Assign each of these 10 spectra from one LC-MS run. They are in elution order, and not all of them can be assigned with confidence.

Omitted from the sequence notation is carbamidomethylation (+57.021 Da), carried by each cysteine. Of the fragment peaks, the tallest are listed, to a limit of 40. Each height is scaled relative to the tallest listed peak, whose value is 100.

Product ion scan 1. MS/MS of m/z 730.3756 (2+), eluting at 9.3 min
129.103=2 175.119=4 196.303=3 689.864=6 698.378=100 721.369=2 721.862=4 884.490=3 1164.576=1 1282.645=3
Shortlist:
1. RM[Oxidation]SANPVANGGTIR, 60%
Marked peaks: parent-CH4SO^2 = 698.378; y1 = 175.119; parent-NH3^2 = 721.862; y9 = 884.490; parent-H2O^2 = 721.369

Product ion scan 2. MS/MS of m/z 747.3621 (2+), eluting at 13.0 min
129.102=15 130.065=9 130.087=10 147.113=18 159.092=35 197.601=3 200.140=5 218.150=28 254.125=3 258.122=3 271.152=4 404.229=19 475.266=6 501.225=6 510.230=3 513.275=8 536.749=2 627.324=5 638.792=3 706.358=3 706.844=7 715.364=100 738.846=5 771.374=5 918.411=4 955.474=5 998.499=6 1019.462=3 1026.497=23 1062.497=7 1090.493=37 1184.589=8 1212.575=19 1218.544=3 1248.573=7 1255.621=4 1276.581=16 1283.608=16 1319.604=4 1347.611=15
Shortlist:
1. NRLENGSM[Oxidation]TAWAK, 99%
Marked peaks: parent-CH4SO^2 = 715.364; b10 = 1090.493; immonium W = 159.092; y2 = 218.150; b10-CH4SO = 1026.497; b11-CH4SO = 1212.575; y3 = 404.229; y1 = 147.113; b11 = 1276.581; b12-CH4SO = 1283.608; b12 = 1347.611; y1-H2O = 129.102; y1-NH3 = 130.087; b4 = 513.275; a11 = 1248.573; a10 = 1062.497; b9-H2O^2 = 501.225; y4 = 475.266; y2-H2O = 200.140; b7 = 771.374; parent-NH3^2 = 738.846; b5 = 627.324; b8 = 918.411; b2 = 271.152; b2-NH3 = 254.125; b9^2 = 510.230; int AW = 258.122; b11^2 = 638.792; b9 = 1019.462; b10-H2O^2 = 536.749

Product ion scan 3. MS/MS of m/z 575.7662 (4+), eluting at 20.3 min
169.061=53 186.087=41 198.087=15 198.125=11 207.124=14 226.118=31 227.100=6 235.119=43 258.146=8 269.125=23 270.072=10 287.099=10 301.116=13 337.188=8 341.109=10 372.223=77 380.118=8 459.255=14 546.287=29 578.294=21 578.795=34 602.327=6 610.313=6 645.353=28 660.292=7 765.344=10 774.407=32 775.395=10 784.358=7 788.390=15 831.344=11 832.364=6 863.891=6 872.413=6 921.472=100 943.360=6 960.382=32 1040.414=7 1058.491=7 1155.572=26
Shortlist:
1. ANGDQASKEDEPHFEVSSPQK, 90%
Marked peaks: y8 = 921.472; y3 = 372.223; b2-NH3 = 169.061; int PH = 235.119; b2 = 186.087; y7 = 774.407; int PQ = 226.118; y5 = 546.287; y6 = 645.353; y10 = 1155.572; y10^2 = 578.294; int PH-CO = 207.124; y4 = 459.255; int GDQ = 301.116; int PQ-CO = 198.125; int NGD = 287.099; b4-NH3 = 341.109; y2-NH3 = 258.146; y15^2 = 872.413; int EP = 227.100; y15-NH3^2 = 863.891

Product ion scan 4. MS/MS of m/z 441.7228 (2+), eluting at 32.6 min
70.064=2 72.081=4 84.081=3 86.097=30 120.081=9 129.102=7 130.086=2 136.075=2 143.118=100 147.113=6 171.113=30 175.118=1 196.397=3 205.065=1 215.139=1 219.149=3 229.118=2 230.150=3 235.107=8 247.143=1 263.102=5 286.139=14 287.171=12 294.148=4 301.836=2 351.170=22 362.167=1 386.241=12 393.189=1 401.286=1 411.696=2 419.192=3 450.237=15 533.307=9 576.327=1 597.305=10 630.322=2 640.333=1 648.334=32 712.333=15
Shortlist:
1. GLDFVGM[Oxidation]K, 99%
Marked peaks: a2 = 143.118; y6-CH4SO = 648.334; b2 = 171.113; immonium L/I = 86.097; y3 = 351.170; y6 = 712.333; y4 = 450.237; b3 = 286.139; y4-CH4SO = 386.241; y3-CH4SO = 287.171; y5 = 597.305; immonium F = 120.081; y5-CH4SO = 533.307; int DF-CO = 235.107; y1-H2O = 129.102; y1 = 147.113; int DF = 263.102; immonium V = 72.081; y2 = 294.148; immonium K-NH3 = 84.081; int DFVG = 419.192; int FV-CO = 219.149; y2-CH4SO = 230.150; int LD = 229.118; y1-NH3 = 130.086; int FV = 247.143; int GM[Oxidation] = 205.065

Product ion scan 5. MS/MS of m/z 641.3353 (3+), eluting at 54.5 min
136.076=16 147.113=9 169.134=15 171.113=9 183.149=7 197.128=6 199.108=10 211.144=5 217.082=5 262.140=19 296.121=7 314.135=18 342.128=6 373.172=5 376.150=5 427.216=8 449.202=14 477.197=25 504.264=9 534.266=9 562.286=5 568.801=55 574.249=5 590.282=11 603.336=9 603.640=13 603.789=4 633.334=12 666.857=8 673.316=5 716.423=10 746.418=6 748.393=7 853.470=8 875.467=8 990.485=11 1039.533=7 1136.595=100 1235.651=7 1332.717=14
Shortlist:
1. IPTDYPVPGEHLVIEDK, 99%
Marked peaks: y10 = 1136.595; y10^2 = 568.801; int PTDY = 477.197; y2 = 262.140; int PTD = 314.135; immonium Y = 136.076; int PV-CO = 169.134; y12 = 1332.717; y16^3 = 603.640; int PGEHLV = 633.334; b5 = 590.282; y6 = 716.423; int PT = 199.108; y5 = 603.336; int PT-CO = 171.113; y1 = 147.113; y4 = 504.264; int PGEHL = 534.266; y7 = 853.470; b4 = 427.216; y12^2 = 666.857; y11 = 1235.651; a2 = 183.149; y9 = 1039.533; y13^2 = 748.393; int PV = 197.128; a5 = 562.286; int PTDYP = 574.249; int PTDYPV = 673.316; int TD = 217.082; y3-H2O = 373.172; b2 = 211.144; int DYP = 376.150; b11^2 = 603.789

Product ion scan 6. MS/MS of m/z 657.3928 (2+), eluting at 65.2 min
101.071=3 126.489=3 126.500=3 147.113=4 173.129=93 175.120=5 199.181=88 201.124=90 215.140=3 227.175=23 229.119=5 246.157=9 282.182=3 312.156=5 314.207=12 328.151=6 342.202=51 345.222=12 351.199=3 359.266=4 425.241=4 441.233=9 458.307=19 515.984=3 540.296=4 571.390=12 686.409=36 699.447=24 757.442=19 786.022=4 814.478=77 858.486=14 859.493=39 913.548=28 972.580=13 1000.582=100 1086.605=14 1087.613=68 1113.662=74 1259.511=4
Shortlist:
1. TVLSVDQIIVAR, 99%
Marked peaks: y9 = 1000.582; a2 = 173.129; b2 = 201.124; y7 = 814.478; y10 = 1113.662; y8 = 913.548; y6 = 699.447; y4 = 458.307; b3 = 314.207; y5 = 571.390; y3 = 345.222; y2 = 246.157; y1 = 175.120; immonium Q = 101.071
Likely co-fragmented peptide: LIDLTAPTEIVK (2+), giving y1 = 147.113; b2 = 227.175; b3 = 342.202; y3 = 359.266; y6 = 686.409; y7 = 757.442; y10 = 1086.605

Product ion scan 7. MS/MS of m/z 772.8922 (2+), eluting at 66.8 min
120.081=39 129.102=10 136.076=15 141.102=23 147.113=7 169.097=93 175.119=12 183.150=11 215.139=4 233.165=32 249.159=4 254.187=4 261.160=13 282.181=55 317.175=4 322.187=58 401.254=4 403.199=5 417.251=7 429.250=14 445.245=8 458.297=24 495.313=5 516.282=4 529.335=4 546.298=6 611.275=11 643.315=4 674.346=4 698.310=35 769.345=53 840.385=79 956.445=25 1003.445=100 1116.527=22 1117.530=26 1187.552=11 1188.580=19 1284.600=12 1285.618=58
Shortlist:
1. FLPAIYAASSSDFR, 99%
Marked peaks: y9 = 1003.445; int PA = 169.097; y8 = 840.385; y2 = 322.187; int LPA = 282.181; y7 = 769.345; immonium F = 120.081; y6 = 698.310; a2 = 233.165; y10 13C = 1117.530; int PA-CO = 141.102; y10 = 1116.527; immonium Y = 136.076; b4 = 429.250; b2 = 261.160; y1 = 175.119; y12 = 1284.600; y5 = 611.275; y11 = 1187.552; int PAIY = 445.245; a4 = 401.254; int PAIYA = 516.282

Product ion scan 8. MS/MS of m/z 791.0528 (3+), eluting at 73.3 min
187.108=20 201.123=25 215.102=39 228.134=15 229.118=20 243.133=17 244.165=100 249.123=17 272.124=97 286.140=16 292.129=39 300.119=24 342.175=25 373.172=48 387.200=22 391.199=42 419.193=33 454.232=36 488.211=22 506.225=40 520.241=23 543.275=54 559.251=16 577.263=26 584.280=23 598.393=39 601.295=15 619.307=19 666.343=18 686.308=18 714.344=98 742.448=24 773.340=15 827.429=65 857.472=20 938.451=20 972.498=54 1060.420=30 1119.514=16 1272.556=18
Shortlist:
1. LNNLEVLEDNDFQLGNPSDPK, 90%
Marked peaks: y2 = 244.165; y7 = 714.344; y8 = 827.429; y5 = 543.275; y4-NH3^2 = 215.102; b3 = 342.175; int PSD = 300.119; y9-NH3 = 938.451; b6-NH3 = 666.343; b2 = 228.134
Likely co-fragmented peptide: FEGQELSAIDYM[Oxidation]DDGSPIQLK (3+), giving y5 = 598.393; y7 = 742.448; y8 = 857.472; y9 = 972.498

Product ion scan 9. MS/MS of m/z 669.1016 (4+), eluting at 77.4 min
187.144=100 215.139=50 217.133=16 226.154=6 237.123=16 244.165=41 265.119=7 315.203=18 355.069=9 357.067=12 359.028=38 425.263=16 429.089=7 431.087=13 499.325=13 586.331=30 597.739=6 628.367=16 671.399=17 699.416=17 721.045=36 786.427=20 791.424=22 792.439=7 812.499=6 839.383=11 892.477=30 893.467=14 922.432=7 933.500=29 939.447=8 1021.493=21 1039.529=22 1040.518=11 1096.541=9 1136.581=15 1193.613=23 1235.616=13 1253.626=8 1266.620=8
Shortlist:
1. TLVSIGTHDLDTVQGPFTYEALAPK, 90%
Marked peaks: a2 = 187.144; b2 = 215.139; y2 = 244.165; y8 = 892.477; y11 = 1193.613; y7 = 791.424; y9 = 1039.529; y3 = 315.203; int TY-CO = 237.123; y6 = 628.367; y10 = 1136.581; b12-H2O = 1235.616; y5 = 499.325; b12 = 1253.626; int TY = 265.119; y2-H2O = 226.154

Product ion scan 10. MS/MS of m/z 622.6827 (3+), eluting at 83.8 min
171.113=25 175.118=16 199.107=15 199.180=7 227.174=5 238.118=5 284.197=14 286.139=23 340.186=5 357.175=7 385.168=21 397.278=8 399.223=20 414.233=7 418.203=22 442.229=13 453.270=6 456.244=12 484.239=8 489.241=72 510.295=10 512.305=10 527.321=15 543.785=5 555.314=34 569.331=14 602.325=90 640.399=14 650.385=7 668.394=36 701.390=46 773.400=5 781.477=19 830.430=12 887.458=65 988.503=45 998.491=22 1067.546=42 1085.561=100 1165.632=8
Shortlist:
1. IGVDGILIPTGEVLANER, 99%
Marked peaks: y10 = 1085.561; y5 = 602.325; y4 = 489.241; y8 = 887.458; y6 = 701.390; y9 = 988.503; y10-H2O = 1067.546; b7 = 668.394; b6 = 555.314; b2 = 171.113; int DGI = 286.139; y3 = 418.203; int PTGE = 385.168; int DGIL = 399.223; b8 = 781.477; y1 = 175.118; int PT = 199.107; a6 = 527.321; int GIL = 284.197; a7 = 640.399; b5 = 442.229; y7 = 830.430; int PTGEV = 484.239; int GILI = 397.278; b12 = 1165.632; int IL-CO = 199.180; a5 = 414.233; b7-H2O = 650.385; int IL = 227.174

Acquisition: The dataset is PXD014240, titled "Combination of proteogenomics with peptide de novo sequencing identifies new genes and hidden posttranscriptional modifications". The analysed material came from Sordaria macrospora. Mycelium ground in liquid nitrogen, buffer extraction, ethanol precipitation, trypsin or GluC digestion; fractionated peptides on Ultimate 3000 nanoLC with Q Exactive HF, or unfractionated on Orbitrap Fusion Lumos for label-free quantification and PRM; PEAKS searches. The sample: strain: R19027 (wild type); genotype: wild type; genome: PRJNA391581; material: mycelium; time: 7 days; medium: BMM liquid medium; method: trypsin digestion, pH 8. Proteolysis was carried out with trypsin.